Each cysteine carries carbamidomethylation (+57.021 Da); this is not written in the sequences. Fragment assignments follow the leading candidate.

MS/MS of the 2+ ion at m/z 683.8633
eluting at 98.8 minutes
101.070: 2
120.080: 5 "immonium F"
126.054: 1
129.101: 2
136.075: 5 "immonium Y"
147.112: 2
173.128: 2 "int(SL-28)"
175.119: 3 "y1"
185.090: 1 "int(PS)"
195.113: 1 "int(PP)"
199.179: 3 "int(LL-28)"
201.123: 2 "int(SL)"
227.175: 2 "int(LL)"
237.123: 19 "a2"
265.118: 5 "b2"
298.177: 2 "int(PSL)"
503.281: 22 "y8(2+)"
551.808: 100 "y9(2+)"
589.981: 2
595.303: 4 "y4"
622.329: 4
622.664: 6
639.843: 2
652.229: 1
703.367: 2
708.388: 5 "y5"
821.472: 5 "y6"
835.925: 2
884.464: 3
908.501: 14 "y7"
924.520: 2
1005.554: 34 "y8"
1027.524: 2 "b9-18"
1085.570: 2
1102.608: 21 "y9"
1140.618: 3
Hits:
  TYPPSLLCLFR	99%
Modifications: only the fixed ones
Monoisotopic mass: 1365.7115 Da
Mass error: +0.4 ppm
Intensity explained: 88%
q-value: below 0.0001

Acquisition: The sample derives from Toxoplasma gondii ME49. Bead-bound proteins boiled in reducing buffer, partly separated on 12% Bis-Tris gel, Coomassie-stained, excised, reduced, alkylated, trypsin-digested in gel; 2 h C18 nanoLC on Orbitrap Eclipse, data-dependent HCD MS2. Proteins were proteolysed with trypsin. Spectra were acquired on Orbitrap Eclipse.